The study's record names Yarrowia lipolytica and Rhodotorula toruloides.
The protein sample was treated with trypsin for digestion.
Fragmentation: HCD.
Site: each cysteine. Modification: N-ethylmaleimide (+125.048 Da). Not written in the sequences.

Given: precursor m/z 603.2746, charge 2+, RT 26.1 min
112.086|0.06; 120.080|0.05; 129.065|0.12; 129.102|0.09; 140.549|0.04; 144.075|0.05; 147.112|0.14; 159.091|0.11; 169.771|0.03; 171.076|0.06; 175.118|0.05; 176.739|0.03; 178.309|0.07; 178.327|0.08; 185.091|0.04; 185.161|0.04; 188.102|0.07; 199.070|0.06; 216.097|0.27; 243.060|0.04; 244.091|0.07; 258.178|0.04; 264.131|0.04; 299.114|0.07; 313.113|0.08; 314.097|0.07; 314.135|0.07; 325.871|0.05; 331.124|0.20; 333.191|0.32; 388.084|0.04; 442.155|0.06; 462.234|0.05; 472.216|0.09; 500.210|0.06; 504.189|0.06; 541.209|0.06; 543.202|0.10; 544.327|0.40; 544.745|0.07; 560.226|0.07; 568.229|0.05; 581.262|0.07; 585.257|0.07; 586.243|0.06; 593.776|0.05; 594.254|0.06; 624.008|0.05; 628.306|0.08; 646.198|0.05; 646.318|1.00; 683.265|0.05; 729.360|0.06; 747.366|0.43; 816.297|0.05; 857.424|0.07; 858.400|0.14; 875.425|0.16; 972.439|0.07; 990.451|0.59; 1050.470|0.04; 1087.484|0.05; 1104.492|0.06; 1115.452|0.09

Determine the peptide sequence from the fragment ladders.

Precursor neutral mass is 1204.535 Da (m/z 603.2746, charge state 2+).

In the y series, reading runs from the C-terminus and begins at water plus a proton (19.018):
y1 147.112: +128.094 = K
y2 333.191: +186.079 = W
y3 462.234: +129.043 = E
y5 646.318: +184.084 = a gap, perhaps P + S
y6 747.366: +101.048 = T
y7 875.425: +128.059 = Q
y8 990.451: +115.026 = D
y9 1104.492: +114.041 = N
Mass difference, last y ion to MH+: 101.05 = T

b ions in order from the N-terminus, measured from a proton (1.007):
b2 216.097: +215.090 = a gap, perhaps N + T, or Q + S
b3 331.124: +115.027 = D
b5 560.226: +229.102 = a gap, perhaps Q + T

Combined: TNDQT<gap 184.084>EWK. These steps give only the mass of each gap.

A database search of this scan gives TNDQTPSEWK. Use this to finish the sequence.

- PS: calculated 184.085, observed 184.084
Calculated mass 1204.536 Da; observed 1204.535 Da.

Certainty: 99%
Fragment matches:
147.112,y1 +K
333.191,y2 +W
462.234,y3 +E
646.318,y5 +PS
747.366,y6 +T
875.425,y7 +Q
990.451,y8 +D
1104.492,y9 +N
216.097,b2 +TN
331.124,b3 +D
560.226,b5 +QT
129.102,y1-H2O
628.306,y5-H2O
729.360,y6-H2O
858.400,y7-NH3
972.439,y8-H2O
199.070,b2-NH3
313.113,b3-H2O
314.097,b3-NH3
442.155,b4-NH3
543.202,b5-NH3
188.102,a2
185.091,int(PS)
244.091,int(DQ)
314.135,int(PSE)
500.210,int(PSEW)
159.091,immonium W